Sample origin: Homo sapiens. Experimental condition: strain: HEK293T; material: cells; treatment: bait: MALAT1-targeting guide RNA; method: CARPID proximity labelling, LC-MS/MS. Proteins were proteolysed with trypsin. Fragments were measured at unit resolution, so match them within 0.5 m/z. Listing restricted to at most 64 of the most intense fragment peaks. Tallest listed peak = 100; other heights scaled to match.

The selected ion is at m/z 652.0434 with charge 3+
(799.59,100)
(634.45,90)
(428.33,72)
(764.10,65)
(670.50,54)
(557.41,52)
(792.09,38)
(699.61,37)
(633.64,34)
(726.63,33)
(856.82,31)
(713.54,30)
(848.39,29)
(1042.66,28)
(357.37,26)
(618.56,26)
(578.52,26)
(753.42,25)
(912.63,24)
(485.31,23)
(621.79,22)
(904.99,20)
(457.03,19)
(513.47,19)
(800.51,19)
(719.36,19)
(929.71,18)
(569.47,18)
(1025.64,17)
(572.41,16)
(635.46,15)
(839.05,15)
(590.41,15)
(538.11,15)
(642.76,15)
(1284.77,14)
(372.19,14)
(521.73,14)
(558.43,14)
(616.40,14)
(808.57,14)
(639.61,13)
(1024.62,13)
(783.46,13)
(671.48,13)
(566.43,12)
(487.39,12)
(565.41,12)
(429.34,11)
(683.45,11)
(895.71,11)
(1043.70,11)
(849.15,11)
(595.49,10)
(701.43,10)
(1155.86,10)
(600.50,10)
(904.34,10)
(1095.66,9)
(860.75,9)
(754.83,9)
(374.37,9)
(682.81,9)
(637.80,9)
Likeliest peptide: EIFLSQ[+0.9840]PILLELEAPLK - 0.99
Share of listed intensity explained: 58%
Backbone bonds with an ion: 11 of 16
Order not fixed by the main ion series: E1-I2, F3-L4, P7-I8, P15-K17
Ion assignments:
(799.59,100) y7 or b14²⁺
(634.45,90) unknown
(428.33,72) y4
(764.10,65) b13²⁺
(670.50,54) y6
(557.41,52) y5
(792.09,38) unknown
(699.61,37) b12²⁺
(633.64,34) unknown
(726.63,33) y13²⁺
(856.82,31) y15²⁺
(713.54,30) unknown
(848.39,29) unknown
(1042.66,28) b9
(357.37,26) y3
(618.56,26) y11²⁺
(578.52,26) b10²⁺
(753.42,25) unknown
(912.63,24) y8
(485.31,23) b4-H2O
(621.79,22) unknown
(904.99,20) unknown
(457.03,19) y8²⁺
(513.47,19) y9²⁺
(800.51,19) unknown
(719.36,19) b6
(929.71,18) b8
(569.47,18) unknown
(1025.64,17) y9 or b9-NH3
(572.41,16) b5-H2O
(635.46,15) unknown
(839.05,15) b15-H2O²⁺
(590.41,15) b5
(538.11,15) unknown
(642.76,15) unknown
(1284.77,14) b11
(372.19,14) unknown
(521.73,14) unknown
(558.43,14) y5 isotope
(616.40,14) unknown
(808.57,14) unknown
(639.61,13) unknown
(1024.62,13) b9-H2O
(783.46,13) unknown
(671.48,13) y6 isotope
(566.43,12) unknown
(487.39,12) unknown
(565.41,12) unknown
(429.34,11) y4 isotope
(683.45,11) unknown
(895.71,11) unknown
(1043.70,11) b9 isotope
(849.15,11) unknown
(595.49,10) unknown
(701.43,10) b6-H2O
(1155.86,10) b10
(600.50,10) unknown
(904.34,10) unknown
(1095.66,9) unknown
(860.75,9) unknown
(754.83,9) unknown
(374.37,9) unknown
(682.81,9) unknown
(637.80,9) unknown